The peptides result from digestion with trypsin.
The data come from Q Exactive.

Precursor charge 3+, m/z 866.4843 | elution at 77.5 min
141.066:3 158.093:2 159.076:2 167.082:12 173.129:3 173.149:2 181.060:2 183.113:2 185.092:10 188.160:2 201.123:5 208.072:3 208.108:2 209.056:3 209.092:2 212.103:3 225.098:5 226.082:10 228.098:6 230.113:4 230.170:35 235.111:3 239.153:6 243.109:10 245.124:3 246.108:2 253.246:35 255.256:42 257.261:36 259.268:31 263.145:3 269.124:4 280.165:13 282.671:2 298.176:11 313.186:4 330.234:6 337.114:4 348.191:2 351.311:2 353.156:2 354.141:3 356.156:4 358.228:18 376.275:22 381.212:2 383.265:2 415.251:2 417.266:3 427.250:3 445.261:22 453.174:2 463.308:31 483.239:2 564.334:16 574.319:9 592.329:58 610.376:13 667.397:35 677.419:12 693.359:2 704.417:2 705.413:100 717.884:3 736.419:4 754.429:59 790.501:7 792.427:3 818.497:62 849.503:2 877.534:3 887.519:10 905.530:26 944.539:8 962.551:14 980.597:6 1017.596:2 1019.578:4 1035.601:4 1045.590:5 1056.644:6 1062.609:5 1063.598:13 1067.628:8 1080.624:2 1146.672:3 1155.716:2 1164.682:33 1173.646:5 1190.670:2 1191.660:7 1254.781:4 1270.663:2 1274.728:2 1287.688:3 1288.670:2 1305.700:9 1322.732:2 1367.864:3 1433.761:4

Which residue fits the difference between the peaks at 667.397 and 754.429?
The residue matching the gap of 87.032 is serine (S), residue mass 87.032.

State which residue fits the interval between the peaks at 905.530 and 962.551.
The distance between the peaks is 57.021, which fits the residue mass of glycine (G), 57.021.

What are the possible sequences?
(+229.16)-QSFLLSGTQNQPSLLSGFSK(+229.16)
Confidence: almost certain

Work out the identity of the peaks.
y1 at 376.275; y2 at 463.308; y3 at 610.376; y4 at 667.397; y5 at 754.429; y7 at 980.597; y8 at 1067.628; y9 at 1164.682; b1 at 358.228; b2 at 445.261; b3 at 592.329; b4 at 705.413; b5 at 818.497; b6 at 905.530; b7 at 962.551; b8 at 1063.598; b9 at 1191.660; b10 at 1305.700; b11 at 1433.761; y5-H2O at 736.419; y6-H2O at 849.503; y9-H2O at 1146.672; y10-H2O at 1274.728; b2-H2O at 427.250; b3-H2O at 574.319; b6-H2O at 887.519; b7-H2O at 944.539; b8-H2O at 1045.590; b9-H2O at 1173.646; b10-H2O at 1287.688; b10-NH3 at 1288.670; a1 at 330.234; a2 at 417.266; a3 at 564.334; a4 at 677.419; a5 at 790.501; a6 at 877.534; a8 at 1035.601; GT-H2O internal at 141.066; GT internal at 159.076; PS-H2O internal at 167.082; LS-CO internal at 173.129; LS-H2O internal at 183.113; PS internal at 185.092; LS internal at 201.123; TQ-H2O internal at 212.103; SGT-H2O internal at 228.098; TQ internal at 230.113; QN internal at 243.109; SGT internal at 246.108; PSL-H2O internal at 280.165; PSL internal at 298.176; SFL internal at 348.191; intact tag at 230.170